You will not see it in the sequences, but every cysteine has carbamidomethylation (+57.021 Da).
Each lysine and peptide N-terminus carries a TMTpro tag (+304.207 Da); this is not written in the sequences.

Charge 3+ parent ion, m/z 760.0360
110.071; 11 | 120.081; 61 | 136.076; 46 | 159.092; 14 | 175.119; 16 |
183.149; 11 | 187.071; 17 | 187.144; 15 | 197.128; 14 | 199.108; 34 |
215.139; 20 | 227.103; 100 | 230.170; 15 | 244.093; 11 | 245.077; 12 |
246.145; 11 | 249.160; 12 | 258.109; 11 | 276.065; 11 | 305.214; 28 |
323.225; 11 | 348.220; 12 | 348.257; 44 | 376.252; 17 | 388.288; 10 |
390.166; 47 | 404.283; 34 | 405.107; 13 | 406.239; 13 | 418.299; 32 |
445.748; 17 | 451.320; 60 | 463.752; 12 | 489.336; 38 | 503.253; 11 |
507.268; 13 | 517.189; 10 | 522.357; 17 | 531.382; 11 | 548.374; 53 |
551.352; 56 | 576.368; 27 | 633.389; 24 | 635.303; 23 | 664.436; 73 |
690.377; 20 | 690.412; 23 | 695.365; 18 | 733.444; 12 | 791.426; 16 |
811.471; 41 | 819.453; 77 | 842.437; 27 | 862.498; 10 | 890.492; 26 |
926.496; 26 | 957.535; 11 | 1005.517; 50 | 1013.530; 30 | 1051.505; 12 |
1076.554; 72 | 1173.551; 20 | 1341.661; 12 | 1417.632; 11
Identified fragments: {"246.145": "y2 +LN", "635.303": "y5 +PEY", "404.283": "b1 +V", "551.352": "b2 +F", "664.436": "b3 +I", "811.471": "b4 +M(+15.99)", "926.496": "b5 +D", "1013.530": "b6 +S", "1173.551": "b7 +C", "1417.632": "b9 +DE", "862.498": "b5-64", "390.166": "int. PEY", "405.107": "int. CDE", "503.253": "int. IPEY", "120.081": "imm(F)", "136.076": "imm(Y)", "305.214": "cleaved tag"}
Proposed sequence: VFIM(+15.99)DSCDELIPEYLN
Posterior probability: 0.99
Could also be: none in contention
PTMs: oxidation on M4
Formula: C95[13C]7H157N19[15N]2O33S2
Mass error: -0.3 ppm
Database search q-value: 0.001
Precursor neutral mass: 2277.086 Da
Specificity: one end was not made by the enzyme
Order not shown by the fragments: D8-E9, P12-Y14, L15-N16

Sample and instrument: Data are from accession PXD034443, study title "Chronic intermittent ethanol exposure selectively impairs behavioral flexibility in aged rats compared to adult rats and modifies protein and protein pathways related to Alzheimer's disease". Sample species: Rattus norvegicus. Sample details: material: hippocampus; time: aged (70 weeks old at start); tmt mix: ethanol gavage and water gavage rats; fraction: 18. Digestion enzyme: trypsin. The peptides were measured on Q Exactive HF.